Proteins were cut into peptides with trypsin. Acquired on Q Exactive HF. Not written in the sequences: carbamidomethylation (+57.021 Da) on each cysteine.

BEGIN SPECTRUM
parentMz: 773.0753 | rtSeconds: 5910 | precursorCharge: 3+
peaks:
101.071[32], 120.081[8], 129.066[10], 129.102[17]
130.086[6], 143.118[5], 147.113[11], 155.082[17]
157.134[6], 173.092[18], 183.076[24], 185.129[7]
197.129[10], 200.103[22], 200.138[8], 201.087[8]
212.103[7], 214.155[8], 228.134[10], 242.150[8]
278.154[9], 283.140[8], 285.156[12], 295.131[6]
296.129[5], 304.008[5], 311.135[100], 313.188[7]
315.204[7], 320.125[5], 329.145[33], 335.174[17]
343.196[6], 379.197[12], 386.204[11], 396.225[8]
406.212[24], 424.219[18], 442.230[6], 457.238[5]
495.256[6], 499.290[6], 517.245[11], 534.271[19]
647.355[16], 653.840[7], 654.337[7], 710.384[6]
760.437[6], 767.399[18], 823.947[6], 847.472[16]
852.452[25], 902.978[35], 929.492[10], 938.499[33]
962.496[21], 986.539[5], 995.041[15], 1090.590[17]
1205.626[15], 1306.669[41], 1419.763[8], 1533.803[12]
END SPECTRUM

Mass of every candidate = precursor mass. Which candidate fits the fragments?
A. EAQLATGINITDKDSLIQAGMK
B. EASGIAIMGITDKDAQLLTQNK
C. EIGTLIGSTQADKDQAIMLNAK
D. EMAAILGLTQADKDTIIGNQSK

Answer: A
Matched ions (b and y): 25 for A, 2 for B, 2 for C and 1 for D.

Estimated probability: 99%
Assigned peaks: 147.113 y1, 278.154 y2, 335.174 y3, 406.212 y4, 534.271 y5, 647.355 y6, 760.437 y7, 847.472 y8, 962.496 y9, 1090.590 y10, 1205.626 y11, 1306.669 y12, 653.840 y12^2, 1419.763 y13, 710.384 y13^2, 1533.803 y14, 767.399 y14^2, 823.947 y15^2, 852.452 y16^2, 902.978 y17^2, 938.499 y18^2, 995.041 y19^2, 201.087 b2, 329.145 b3, 442.230 b4, 129.102 y1-H2O, 130.086 y1-NH3, 517.245 y5-NH3, 929.492 y18-H2O^2, 986.539 y19-NH3^2, 183.076 b2-H2O, 311.135 b3-H2O, 424.219 b4-H2O, 495.256 b5-H2O, 173.092 a2, 129.066 internal AG, 157.134 internal LA-CO, 185.129 internal LA, 200.103 internal AQ, 200.138 internal IN-CO, 214.155 internal QL-CO, 228.134 internal IN, 242.150 internal QL, 285.156 internal GIN, 313.188 internal AQL, 343.196 internal LATG, 386.204 internal TGIN, 101.071 immonium Q, 654.337 y12^2 13C